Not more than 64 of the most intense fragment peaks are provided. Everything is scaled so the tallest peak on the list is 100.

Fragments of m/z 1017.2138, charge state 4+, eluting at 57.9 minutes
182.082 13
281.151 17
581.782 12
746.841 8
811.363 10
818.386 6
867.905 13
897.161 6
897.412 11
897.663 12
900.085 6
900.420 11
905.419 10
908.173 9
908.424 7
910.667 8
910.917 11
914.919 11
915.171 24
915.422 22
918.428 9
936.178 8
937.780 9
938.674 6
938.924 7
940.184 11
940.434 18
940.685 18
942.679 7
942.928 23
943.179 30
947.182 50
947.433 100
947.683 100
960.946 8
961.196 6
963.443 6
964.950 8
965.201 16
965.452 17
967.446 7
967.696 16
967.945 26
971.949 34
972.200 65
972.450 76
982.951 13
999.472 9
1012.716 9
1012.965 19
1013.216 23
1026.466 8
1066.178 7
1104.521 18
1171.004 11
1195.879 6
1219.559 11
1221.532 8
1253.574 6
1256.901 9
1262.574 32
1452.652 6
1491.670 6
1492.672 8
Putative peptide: VARETTC[Carbamidomethyl]SKESNEELTESC[Carbamidomethyl]ETKKLGQSLDC[Carbamidomethyl]NAEVY
Estimated confidence: almost certain
PTMs: carbamidomethylation on C7, carbamidomethylation on C19 and carbamidomethylation on C30 | Elemental formula: C164H269N47O67S3 | Precursor error: +0.3 ppm | Cleavages seen: 20 of 34 | Order not shown by the fragments: V1-C7, K9-E10, S11-E13, C19-E20, G25-Q26, S27-L28, C30-N31
Ion assignments:
182.082	y1
281.151	y2
581.782	b10++
746.841	b13++
811.363	b14++
818.386	b7
867.905	b15++
900.085	b23+++
900.420	b23+++ iso1
905.419	b8
918.428	b16++
937.780	b24+++
982.951	b17++
999.472	b26+++
1012.716	precursor-H2O++++
1012.965	precursor-NH3++++
1013.216	precursor-NH3++++ iso1
1026.466	b18++
1066.178	b28+++
1104.521	b29+++
1171.004	b20++
1195.879	b31+++
1219.559	b32+++
1221.532	b21++
1262.574	b33+++
1452.652	y25++
1492.672	b13

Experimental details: The sample originates from Homo sapiens. Sample details: method: Orbitrap Fusion Lumos, chymotrypsin digest, EThcD. The digesting enzyme was chymotrypsin. Fragmentation used: HCD.